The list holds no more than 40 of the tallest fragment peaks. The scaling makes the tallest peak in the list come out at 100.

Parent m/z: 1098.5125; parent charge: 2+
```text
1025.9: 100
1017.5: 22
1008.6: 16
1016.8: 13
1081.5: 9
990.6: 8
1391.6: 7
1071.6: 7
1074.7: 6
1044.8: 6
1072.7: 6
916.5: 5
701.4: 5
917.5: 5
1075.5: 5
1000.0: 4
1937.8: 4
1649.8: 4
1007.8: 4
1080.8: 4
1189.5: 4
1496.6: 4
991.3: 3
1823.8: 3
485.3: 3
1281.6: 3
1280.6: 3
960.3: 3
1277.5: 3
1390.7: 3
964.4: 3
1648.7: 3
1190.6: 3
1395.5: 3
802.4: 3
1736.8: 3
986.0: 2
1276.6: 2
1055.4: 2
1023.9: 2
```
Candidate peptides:
1. [TMT6plex]-ALASETNGTDSNGSNSSNIQ (0.90)
Modified residues: a TMT 6/10/11-plex tag on the N-terminus
Chemical formula: C83[13C]4H143N26[15N]O39
Precursor mass error: -1.7 ppm
Explained intensity: 15%
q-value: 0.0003
Measured neutral mass: 2195.010 Da
Order not fixed by the main ion series: A1-A3, S4-E5, G8-T9, G13-N15, S16-Q20
Peaks accounted for: 485.3 b3, 701.4 b5, 802.4 b6, 916.5 b7, 1074.7 b9, 1075.5 b9 isotope, 1189.5 b10, 1190.6 b10 isotope, 1276.6 b11, 1280.6 y13, 1390.7 b12, 1648.7 b15

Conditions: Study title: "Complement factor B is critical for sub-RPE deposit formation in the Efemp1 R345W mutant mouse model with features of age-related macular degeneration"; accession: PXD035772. The sample under study is from Mus musculus. Cleaved with trypsin. Instrument used: Orbitrap Fusion Lumos. Fragmentation used: CID. The fragment scans are low resolution (about ±0.5 m/z).